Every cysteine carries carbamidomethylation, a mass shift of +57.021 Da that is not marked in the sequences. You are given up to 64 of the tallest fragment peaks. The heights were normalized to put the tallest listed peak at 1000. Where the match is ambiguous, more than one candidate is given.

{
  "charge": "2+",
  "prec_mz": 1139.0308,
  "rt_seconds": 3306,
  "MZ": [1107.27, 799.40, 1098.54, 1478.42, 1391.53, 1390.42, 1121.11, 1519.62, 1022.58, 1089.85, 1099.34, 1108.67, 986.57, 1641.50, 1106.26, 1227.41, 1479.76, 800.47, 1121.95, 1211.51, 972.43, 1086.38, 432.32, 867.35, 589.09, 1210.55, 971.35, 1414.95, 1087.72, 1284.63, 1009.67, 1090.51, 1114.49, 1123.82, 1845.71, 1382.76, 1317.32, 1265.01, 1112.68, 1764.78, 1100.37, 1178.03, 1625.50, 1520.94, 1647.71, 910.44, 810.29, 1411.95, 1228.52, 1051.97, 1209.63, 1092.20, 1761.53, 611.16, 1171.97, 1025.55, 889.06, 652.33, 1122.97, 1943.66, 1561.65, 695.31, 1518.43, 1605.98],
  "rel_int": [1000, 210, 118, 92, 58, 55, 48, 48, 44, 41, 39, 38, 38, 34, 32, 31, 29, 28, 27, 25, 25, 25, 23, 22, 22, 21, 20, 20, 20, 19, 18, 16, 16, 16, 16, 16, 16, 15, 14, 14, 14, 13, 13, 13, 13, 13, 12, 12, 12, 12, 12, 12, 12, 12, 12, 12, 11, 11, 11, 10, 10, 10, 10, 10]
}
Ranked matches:
1. GIAQM(ox)LEKYQQGDFGYCPR (99%)
Mods: oxidation on M5; Chemical formula: C99H149N27O31S2; Mass error: +5.1 ppm; Share of listed intensity explained: 21%; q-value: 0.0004; Protein match: Casein kinase II subunit beta (CSNK2B, P67870); Organism: Homo sapiens; Residues the ladder does not order: G1-K8, Q10-D13, F14-Y16, C17-R19
Fragment matches:
ion	m/z
y3	432.32
y6	799.40
y6 iso1	800.47
a9	1022.58
y10-NH3	1210.55
y10	1227.41
y10 iso1	1228.52
y11	1390.42
y11 iso1	1391.53
b13	1478.42

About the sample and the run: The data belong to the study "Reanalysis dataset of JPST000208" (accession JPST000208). Species of origin: Homo sapiens. SILAC-labelled cell lysates (SW480 light, SW620 heavy) mixed, digested, separated by strong cation exchange fractionation followed by reversed-phase nanoLC-MS/MS with CID on an LTQ Orbitrap Velos. Sample conditions: material: cultured cells; health: colorectal cancer; mixed cell lines: SW480 (non-metastatic) and SW620 (metastatic). Enzyme: trypsin. The mass spectrometer was LTQ Orbitrap Velos. The fragment scans are low resolution (about ±0.5 m/z).